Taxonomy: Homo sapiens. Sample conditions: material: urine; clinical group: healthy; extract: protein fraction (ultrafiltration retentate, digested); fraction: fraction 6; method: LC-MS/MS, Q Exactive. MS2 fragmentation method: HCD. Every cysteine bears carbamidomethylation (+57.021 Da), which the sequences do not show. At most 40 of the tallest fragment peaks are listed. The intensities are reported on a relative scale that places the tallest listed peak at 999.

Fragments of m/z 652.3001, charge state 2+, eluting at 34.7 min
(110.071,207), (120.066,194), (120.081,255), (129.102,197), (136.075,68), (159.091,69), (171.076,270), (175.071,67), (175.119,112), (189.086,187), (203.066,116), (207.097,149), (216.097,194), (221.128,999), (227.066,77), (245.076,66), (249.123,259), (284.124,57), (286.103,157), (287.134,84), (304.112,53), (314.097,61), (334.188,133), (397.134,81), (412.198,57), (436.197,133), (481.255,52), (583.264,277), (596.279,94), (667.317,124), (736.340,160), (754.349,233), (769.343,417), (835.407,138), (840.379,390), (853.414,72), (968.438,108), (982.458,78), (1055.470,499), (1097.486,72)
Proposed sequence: TFSQAWFTCR
Certainty: near certain
PTMs: only the fixed ones | Elemental formula: C59H82N16O16S | Mass error: +3.1 ppm | Bond coverage: 7 of 9 | Species: Homo sapiens | Measured neutral mass: 1302.586 Da | Order taken from the database: T1-F2, T8-C9
Assigned peaks: 120.081 F immonium, 159.091 W immonium, 175.119 y1, 216.097 int. SQ, 221.128 a2, 249.123 b2, 287.134 int. SQA, 436.197 y3, 583.264 y4, 769.343 y5, 840.379 y6, 968.438 y7, 1055.470 y8